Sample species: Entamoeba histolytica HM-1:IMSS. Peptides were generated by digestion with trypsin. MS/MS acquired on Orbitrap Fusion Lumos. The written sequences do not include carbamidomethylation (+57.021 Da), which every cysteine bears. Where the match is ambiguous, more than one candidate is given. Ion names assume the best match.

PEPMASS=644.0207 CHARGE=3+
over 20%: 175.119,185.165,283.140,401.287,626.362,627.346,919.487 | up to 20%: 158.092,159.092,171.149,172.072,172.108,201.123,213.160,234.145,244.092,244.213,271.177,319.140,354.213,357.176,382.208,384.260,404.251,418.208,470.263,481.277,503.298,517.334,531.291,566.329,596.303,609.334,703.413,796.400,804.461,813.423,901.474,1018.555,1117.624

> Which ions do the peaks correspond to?
234.145 = y2 +SK; 404.251 = y4 +GL; 517.334 = y5 +L; 703.413 = y6 +W; 804.461 = y7 +T; 919.487 = y8 +D; 1018.555 = y9 +V; 1117.624 = y10 +V; 213.160 = b2 +VL; 531.291 = b5 +NGF; 813.423 = b8 +PGQ; 901.474 = y8-H2O; 796.400 = b8-NH3; 185.165 = a2; 503.298 = a5; 283.140 = int. PGQ; 319.140 = int. NGF; 382.208 = int. PGQV; 481.277 = int. PGQVV; 596.303 = int. PGQVVD; 159.092 = Imm-W

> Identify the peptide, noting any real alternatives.
VLNGFPGQVVDTWLGLSK
Assignment confidence: firm, 99%

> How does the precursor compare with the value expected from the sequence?
Theoretical m/z 644.0193; mass error +2.2 ppm.

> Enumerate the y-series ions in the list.
y2, y4, y5, y6, y7, y8, y9 and y10.

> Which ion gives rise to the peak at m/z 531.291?
m/z 531.291: b5, the first 5 residues (VLNGF), charge 1+.

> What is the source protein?
C2 domain containing protein (EHI_069320, C4LWM0), residues 86 to 103.